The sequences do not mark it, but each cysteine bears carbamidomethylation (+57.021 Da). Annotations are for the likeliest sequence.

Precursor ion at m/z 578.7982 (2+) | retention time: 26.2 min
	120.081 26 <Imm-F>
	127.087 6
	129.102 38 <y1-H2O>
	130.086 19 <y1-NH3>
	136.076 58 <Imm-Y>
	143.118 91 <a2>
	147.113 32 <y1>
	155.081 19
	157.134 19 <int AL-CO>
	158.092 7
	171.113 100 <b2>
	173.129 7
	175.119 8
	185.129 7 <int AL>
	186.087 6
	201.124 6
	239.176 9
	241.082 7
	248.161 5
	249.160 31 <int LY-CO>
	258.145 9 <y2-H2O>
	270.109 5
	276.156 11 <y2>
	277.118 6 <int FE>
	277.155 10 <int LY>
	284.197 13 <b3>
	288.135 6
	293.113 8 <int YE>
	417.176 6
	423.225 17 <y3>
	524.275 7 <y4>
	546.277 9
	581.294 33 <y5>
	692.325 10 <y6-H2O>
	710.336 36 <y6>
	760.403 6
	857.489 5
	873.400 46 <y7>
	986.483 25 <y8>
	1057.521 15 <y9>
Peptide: VALYEGTFEK, 99%
Mods: none | Molecular formula: C54H81N11O17 | Mass error: +0.6 ppm | Intensity explained: 85% | Measured neutral mass: 1155.582 Da

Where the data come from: The protein sample was treated with trypsin for digestion. Setup: Q Exactive HF, HCD.